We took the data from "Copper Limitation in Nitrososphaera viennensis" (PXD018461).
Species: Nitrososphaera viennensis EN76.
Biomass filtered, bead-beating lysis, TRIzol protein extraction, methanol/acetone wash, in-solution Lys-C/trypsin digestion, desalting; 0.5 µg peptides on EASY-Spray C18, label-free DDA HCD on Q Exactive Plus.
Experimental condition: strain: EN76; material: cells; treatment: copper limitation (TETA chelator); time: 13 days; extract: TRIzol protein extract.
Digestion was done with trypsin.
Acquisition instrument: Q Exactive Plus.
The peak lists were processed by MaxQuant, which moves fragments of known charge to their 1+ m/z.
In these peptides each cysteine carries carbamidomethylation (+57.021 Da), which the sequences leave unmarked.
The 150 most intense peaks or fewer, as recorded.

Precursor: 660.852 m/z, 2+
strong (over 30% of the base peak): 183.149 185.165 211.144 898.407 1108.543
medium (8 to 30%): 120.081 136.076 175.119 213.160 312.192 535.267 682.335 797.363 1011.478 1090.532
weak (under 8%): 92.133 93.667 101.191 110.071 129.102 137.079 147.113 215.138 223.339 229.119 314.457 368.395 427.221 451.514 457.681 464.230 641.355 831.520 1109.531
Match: IVPLTDFASAMR (confidence 0.99)
Mods: none | Chemical formula: C59H97N15O17S | Calculated monoisotopic mass: 1319.6908 Da | Protein's organism: Nitrososphaera viennensis | Observed mass: 1319.689 Da | Residues the ladder does not order: I1-V2, P3-L4, S9-M11
Labelled peaks: 898.407 y8, 183.149 internal-PL-CO, 1108.543 y10, 185.165 a2, 211.144 internal-PL, 682.335 y6, 797.363 y7, 1090.532 y10-H2O, 213.160 b2, 535.267 y5, 312.192 internal-PLT, 120.081 immonium F, 175.119 y1, 427.221 internal-PLTD, 464.230 y4, 215.138 internal-LT